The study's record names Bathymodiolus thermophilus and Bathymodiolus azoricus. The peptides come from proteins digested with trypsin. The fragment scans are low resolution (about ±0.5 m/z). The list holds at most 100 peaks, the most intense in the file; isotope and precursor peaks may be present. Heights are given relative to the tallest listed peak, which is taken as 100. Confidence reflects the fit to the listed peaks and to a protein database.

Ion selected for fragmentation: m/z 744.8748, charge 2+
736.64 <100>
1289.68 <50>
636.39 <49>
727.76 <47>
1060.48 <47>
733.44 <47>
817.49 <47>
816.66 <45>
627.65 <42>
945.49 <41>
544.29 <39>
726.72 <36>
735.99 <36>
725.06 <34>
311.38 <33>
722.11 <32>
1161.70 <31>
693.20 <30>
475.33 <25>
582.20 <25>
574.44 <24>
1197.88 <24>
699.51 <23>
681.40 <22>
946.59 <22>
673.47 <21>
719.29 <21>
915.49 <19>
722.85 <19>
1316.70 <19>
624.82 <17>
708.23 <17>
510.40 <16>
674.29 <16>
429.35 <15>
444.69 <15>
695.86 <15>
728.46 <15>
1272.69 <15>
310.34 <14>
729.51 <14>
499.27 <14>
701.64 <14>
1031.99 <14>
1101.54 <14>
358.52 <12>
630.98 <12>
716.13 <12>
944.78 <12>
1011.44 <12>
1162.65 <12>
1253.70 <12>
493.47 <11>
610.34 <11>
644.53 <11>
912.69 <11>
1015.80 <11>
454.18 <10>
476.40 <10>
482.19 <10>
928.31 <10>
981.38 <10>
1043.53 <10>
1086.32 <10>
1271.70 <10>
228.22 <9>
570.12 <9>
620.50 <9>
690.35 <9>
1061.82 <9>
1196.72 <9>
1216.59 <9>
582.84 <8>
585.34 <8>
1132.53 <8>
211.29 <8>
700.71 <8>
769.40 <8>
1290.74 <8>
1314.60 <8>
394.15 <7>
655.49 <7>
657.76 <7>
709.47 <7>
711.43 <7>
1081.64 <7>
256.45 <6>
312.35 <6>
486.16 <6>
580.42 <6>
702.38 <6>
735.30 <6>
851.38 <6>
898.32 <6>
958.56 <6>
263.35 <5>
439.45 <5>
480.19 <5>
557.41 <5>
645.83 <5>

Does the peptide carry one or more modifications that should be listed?
No, none.

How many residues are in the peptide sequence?
Its length is 14 residues.

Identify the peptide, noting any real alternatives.
AKQTDEAGNVSNVR
Certainty: almost certain, 99%

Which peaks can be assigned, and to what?
* 310.34 = b3-H2O
* 429.35 = b4
* 475.33 = y4
* 476.40 = y4 isotope
* 544.29 = b5
* 557.41 = y5-NH3
* 574.44 = y5
* 655.49 = b6-H2O
* 673.47 = b6
* 728.46 = y7-NH3
* 735.99 = p-H2O 2+
* 816.66 = y8
* 898.32 = b9-NH3
* 915.49 = b9
* 945.49 = y9
* 946.59 = y9 isotope
* 1043.53 = y10-NH3
* 1060.48 = y10
* 1101.54 = b11
* 1161.70 = y11
* 1162.65 = y11 isotope
* 1271.70 = y12-H2O
* 1272.69 = y12-NH3
* 1289.68 = y12
* 1290.74 = y12 isotope
* 1314.60 = b13

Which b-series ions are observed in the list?
b4, b5, b6, b9, b11 and b13.